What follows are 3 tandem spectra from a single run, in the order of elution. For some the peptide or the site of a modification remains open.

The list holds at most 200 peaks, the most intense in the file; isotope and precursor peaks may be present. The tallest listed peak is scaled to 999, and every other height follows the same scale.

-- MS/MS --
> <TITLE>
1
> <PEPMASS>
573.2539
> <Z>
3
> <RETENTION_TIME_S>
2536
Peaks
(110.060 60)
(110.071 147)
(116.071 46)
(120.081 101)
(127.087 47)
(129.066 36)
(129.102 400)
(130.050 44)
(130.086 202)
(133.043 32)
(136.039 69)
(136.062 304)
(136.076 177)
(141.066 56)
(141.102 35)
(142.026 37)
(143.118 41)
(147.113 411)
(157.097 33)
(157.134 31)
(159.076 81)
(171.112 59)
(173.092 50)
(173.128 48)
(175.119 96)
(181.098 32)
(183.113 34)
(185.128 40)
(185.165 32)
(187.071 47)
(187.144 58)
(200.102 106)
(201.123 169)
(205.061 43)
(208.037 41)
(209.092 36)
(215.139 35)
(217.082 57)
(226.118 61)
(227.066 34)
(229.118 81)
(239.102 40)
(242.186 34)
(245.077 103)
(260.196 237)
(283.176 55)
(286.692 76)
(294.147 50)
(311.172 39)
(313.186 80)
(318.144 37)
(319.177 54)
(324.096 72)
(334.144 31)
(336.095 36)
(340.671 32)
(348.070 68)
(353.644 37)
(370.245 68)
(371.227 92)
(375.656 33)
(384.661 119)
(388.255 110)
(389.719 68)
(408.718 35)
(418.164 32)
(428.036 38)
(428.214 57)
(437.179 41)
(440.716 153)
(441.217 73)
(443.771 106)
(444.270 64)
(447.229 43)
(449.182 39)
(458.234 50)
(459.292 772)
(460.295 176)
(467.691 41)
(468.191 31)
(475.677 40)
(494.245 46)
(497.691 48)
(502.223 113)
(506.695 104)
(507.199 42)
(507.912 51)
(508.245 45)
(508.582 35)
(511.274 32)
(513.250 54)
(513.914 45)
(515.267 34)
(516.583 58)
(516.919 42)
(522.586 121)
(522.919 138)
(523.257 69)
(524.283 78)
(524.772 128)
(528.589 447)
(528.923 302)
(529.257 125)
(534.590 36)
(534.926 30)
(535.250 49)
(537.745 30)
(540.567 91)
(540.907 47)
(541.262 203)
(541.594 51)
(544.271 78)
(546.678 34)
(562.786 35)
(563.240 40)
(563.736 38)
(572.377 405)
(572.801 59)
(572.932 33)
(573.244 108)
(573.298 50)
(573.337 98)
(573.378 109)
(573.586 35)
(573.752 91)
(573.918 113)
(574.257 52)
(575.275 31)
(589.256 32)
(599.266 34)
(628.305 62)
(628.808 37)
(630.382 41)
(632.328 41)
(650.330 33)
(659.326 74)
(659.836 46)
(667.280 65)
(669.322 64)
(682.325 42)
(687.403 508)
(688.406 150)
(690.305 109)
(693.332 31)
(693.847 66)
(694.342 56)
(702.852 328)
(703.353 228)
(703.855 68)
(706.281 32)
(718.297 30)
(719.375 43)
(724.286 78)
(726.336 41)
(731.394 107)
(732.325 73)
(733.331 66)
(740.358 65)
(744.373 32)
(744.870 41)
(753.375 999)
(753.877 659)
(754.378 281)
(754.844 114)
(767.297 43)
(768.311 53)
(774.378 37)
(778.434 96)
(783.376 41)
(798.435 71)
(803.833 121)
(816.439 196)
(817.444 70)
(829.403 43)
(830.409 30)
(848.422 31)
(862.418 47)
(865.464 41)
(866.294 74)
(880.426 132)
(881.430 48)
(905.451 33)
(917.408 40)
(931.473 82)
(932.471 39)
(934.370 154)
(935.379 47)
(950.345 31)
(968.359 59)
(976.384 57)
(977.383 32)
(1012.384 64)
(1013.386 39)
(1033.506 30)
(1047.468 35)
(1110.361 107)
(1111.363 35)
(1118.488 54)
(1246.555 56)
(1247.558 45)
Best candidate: MT(ph)SRTEDEDLAQIK isolated at M+1 (likely) / MTS(ph)RTEDEDLAQIK isolated at M+1 (unlikely) / MTSRT(ph)EDEDLAQIK isolated at M+1 (unlikely)
Positional isomers that this scan does not fully resolve.
Fragment matches, taking the likeliest candidate: 129.102 y1-H2O | 130.086 y1-NH3 | 147.113 y1 | 242.186 y2-H2O | 260.196 y2 | 286.692 y5^2+ | 313.186 internal LAQ | 370.245 y3-H2O | 371.227 y3-NH3 | 388.255 y3 | 428.214 internal DLAQ | 459.292 y4 | 460.295 y4 M+1 | 502.223 internal RTED | 650.330 y11-H2O^2+ | 687.403 y6 | 688.406 y6 M+1 | 693.847 y12-H2O^2+ | 702.852 y12^2+ | 703.353 y12^2+ M+1 | 703.855 y12^2+ M+2 | 744.373 y13-H3PO4^2+ | 744.870 y13-H3PO4^2+ M+1 | 798.435 y7-H2O | 816.439 y7 | 817.444 y7 M+1 | 931.473 y8 | 932.471 y8 M+1

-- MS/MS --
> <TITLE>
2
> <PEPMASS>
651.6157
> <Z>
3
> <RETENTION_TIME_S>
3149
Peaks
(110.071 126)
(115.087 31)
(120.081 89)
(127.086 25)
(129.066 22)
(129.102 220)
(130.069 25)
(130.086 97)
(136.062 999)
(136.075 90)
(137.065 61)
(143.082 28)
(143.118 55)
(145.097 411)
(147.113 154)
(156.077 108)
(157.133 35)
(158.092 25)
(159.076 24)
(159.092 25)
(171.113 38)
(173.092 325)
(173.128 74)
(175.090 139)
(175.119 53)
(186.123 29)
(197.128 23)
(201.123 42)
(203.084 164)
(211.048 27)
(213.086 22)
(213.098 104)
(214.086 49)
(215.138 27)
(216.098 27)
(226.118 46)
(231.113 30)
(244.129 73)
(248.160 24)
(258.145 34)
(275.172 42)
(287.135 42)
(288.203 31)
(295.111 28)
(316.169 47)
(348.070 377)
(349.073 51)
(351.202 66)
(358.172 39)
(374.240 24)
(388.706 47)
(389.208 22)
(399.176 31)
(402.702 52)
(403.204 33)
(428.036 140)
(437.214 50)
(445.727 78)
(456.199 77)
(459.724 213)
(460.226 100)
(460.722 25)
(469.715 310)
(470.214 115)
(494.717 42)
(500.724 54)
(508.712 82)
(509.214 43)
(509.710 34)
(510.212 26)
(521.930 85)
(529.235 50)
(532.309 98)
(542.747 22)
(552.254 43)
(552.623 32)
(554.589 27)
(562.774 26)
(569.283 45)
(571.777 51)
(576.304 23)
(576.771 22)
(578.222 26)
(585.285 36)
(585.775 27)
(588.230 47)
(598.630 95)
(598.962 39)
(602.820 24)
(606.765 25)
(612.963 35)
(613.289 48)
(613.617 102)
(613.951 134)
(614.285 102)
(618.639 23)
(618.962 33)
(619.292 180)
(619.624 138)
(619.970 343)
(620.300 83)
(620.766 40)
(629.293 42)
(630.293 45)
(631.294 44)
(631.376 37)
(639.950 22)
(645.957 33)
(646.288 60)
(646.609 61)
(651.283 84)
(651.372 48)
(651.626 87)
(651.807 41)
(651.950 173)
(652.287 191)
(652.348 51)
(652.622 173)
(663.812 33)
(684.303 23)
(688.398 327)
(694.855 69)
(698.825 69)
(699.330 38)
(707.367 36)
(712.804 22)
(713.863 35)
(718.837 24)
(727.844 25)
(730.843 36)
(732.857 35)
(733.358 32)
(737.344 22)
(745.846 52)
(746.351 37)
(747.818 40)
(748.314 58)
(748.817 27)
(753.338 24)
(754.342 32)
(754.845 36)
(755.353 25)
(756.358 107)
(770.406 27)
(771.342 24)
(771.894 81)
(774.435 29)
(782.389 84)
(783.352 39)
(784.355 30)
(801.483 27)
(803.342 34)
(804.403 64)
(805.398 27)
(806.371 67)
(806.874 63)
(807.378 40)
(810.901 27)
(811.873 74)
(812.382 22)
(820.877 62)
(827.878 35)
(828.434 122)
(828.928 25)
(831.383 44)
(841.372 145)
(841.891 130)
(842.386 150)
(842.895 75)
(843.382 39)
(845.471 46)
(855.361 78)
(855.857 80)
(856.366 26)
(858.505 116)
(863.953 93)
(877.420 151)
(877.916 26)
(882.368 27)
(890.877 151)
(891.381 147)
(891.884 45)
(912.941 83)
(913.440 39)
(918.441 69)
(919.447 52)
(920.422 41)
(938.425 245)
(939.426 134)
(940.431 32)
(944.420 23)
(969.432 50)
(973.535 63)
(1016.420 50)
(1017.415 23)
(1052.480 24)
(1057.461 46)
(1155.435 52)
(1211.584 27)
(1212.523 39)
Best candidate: TAASQALEDSKS(ph)DIGWGH (possible) / TAASQALEDS(ph)KSDIGWGH (possible)
Positional isomers that this scan does not fully resolve.
Fragment matches, taking the likeliest candidate: 110.071 imm H | 145.097 a2 | 156.077 y1 | 159.092 imm W | 173.092 b2 | 213.098 y2 | 226.118 b3-H2O | 244.129 b3 | 399.176 y3 | 456.199 y4 | 569.283 y5 | 606.765 y11-H3PO4^2+ | 618.962 prec-H3PO4^3+ | 684.303 y6 | 698.825 y13-H3PO4^2+ | 699.330 y13-H3PO4^2+ M+1 | 747.818 y13^2+ | 748.314 y13^2+ M+1 | 748.817 y13^2+ M+2 | 753.338 y7-H3PO4 | 806.371 y15-H3PO4^2+ | 806.874 y15-H3PO4^2+ M+1 | 807.378 y15-H3PO4^2+ M+2 | 841.891 y16-H3PO4^2+ | 842.386 y16-H3PO4^2+ M+1 | 842.895 y16-H3PO4^2+ M+2 | 855.361 y15^2+ | 855.857 y15^2+ M+1 | 856.366 y15^2+ M+2 | 882.368 y16-NH3^2+ | 890.877 y16^2+ | 891.381 y16^2+ M+1 | 891.884 y16^2+ M+2 | 1212.523 y11-H3PO4

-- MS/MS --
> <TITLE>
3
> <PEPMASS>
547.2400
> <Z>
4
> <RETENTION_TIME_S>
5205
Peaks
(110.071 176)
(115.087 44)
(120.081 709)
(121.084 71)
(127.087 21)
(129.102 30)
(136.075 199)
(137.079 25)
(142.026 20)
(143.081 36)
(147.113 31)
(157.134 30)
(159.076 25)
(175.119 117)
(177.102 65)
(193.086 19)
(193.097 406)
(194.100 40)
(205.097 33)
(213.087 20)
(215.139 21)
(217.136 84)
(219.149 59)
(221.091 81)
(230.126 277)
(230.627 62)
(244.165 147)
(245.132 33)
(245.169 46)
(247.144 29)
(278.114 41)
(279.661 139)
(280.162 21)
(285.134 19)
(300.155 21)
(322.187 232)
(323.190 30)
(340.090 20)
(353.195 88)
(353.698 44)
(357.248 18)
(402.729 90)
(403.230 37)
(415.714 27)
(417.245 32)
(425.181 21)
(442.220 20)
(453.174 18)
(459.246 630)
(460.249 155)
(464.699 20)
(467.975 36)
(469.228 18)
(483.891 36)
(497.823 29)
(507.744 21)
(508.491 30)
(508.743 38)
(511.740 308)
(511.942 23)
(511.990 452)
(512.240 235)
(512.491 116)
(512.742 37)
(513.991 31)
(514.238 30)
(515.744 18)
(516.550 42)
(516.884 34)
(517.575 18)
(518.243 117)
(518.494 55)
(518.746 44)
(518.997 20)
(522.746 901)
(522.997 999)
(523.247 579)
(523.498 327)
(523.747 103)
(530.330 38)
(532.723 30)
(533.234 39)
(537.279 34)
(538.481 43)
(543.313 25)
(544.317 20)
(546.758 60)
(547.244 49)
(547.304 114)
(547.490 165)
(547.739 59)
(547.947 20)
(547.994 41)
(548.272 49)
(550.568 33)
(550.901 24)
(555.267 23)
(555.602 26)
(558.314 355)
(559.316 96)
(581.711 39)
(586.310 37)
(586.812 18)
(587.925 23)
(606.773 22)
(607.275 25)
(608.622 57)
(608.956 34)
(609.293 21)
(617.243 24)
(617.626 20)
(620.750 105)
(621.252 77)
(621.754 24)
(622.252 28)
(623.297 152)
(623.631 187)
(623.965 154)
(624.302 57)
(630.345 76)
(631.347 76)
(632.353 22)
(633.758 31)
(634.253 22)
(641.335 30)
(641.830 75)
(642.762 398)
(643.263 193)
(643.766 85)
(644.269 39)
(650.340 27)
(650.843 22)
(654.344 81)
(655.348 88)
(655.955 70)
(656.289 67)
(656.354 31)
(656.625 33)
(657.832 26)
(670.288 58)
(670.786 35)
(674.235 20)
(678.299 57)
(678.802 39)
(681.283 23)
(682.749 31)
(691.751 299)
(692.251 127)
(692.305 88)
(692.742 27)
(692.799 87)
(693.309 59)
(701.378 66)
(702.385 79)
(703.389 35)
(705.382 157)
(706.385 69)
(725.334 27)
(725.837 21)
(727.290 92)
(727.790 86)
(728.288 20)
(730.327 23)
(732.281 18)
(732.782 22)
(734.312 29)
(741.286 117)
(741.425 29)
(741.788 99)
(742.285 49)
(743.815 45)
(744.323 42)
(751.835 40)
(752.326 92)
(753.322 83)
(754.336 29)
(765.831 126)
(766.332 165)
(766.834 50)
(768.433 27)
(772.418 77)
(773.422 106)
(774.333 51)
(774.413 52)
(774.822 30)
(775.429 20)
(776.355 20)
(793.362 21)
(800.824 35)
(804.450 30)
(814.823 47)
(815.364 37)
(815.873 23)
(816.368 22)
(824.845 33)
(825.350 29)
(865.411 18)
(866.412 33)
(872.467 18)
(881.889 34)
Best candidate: GYGFIT(ph)PES(ph)GPDVFVHFR isolated at M+1 (confident)
Formula: C96H135N23O32P2; Explained intensity: 27%; Bond coverage: 10 of 17
Fragment matches: 110.071 imm H | 120.081 imm F | 121.084 imm F M+1 | 136.075 imm Y | 137.079 imm Y M+1 | 175.119 y1 | 193.097 a2 | 194.100 a2 M+1 | 221.091 b2 | 230.126 y3^2+ | 230.627 y3^2+ M+1 | 278.114 b3 | 279.661 y4^2+ | 280.162 y4^2+ M+1 | 322.187 y2 | 323.190 y2 M+1 | 353.195 y5^2+ | 353.698 y5^2+ M+1 | 402.729 y6^2+ | 403.230 y6^2+ M+1 | 425.181 b4 | 442.220 y3-NH3 | 459.246 y3 | 460.249 y3 M+1 | 537.279 y9^2+ | 558.314 y4 | 559.316 y4 M+1 | 705.382 y5 | 706.385 y5 M+1 | 804.450 y6

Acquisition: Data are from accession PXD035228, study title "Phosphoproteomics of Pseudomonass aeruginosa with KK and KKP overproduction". The sample comes from Pseudomonas aeruginosa PAO1. LB cultures with L-arabinose induction; urea lysis, trypsin digestion, reduction/alkylation, phosphopeptide enrichment; nano-LC (EASY-nLC 1000, 15 cm C18) with data-dependent MS/MS on Q Exactive Plus/HF; MaxQuant search. Recorded for this sample: strain: PAO1; genotype: overexpression of pfkA-pfkB-pfpC (KKP) from pHERD20T; treatment: L-arabinose induction; medium: LB with ampicillin. Enzymatic digestion was performed using trypsin. The mass spectrometer used was Q Exactive HF, with HCD as the fragmentation method.